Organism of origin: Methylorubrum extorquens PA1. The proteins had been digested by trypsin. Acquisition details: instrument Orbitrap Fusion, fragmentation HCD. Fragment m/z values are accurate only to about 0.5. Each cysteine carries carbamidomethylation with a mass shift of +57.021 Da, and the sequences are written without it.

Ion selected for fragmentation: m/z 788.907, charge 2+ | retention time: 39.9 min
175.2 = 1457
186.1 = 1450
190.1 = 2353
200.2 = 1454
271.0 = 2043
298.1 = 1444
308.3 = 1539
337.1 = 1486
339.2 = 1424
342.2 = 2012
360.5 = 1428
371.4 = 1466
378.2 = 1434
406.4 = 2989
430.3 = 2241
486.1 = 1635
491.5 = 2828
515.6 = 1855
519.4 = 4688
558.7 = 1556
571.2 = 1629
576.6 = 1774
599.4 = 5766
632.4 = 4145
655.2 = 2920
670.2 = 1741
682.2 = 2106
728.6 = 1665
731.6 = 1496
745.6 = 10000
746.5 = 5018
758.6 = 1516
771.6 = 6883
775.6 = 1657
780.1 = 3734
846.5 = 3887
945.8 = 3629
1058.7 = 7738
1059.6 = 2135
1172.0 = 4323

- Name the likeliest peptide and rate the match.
  PNGHIIVADDDAAIR (0.99)

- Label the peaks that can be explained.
  175.2 y1; 342.2 y3-NH3; 378.2 a4; 406.4 b4; 430.3 y4; 491.5 a5; 519.4 b5; 632.4 b6; 655.2 y12++; 731.6 b7; 775.6 y7; 780.1 precursor-H2O++; 846.5 y8; 945.8 y9; 1058.7 y10; 1059.6 y10 isotope; 1172.0 y11

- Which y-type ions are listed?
  y1, y4, y7, y8, y9, y10, y11 and y12.

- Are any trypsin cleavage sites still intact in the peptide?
  None.